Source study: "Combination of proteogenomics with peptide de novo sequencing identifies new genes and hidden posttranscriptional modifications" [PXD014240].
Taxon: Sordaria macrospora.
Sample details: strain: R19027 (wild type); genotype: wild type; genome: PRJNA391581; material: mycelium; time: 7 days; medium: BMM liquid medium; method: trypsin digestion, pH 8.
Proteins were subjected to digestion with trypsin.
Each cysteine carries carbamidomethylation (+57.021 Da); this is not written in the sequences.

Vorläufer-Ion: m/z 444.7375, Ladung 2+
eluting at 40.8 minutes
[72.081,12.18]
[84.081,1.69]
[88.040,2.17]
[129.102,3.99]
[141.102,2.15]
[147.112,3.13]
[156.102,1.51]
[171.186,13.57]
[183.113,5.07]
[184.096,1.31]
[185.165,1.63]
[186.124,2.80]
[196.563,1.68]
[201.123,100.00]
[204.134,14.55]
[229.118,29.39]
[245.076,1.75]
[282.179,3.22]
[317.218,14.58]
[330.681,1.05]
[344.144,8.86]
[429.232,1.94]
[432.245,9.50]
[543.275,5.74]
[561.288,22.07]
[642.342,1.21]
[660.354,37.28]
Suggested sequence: DLVEDLGK [confident, 99%]
Molecular formula: C38H65N9O15; Calculated monoisotopic mass: 887.4600 Da; Intensity explained: 89%; Bonds covered: 6 of 7; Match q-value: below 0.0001; Protein match: WW domain-containing protein (SMACR_00280, A0A8S9A7D2); Location: 10-17; Taxon: Sordaria macrospora; Measured neutral mass: 887.460 Da; Order not shown by the fragments: D1-L2
Peaks accounted for: 147.11 (y1+ +K); 204.13 (y2+ +G); 317.22 (y3+ +L); 432.25 (y4+ +D); 561.29 (y5+ +E); 660.35 (y6+ +V); 330.68 (y6++); 229.12 (b2+ +DL); 129.10 (y1-H2O+); 186.12 (y2-H2O+); 543.28 (y5-H2O+); 642.34 (y6-H2O+); 88.04 (a1+); 201.12 (a2+); 245.08 (int. ED); 344.14 (int. VED); 72.08 (Imm-V); 84.08 (Imm-K-NH3)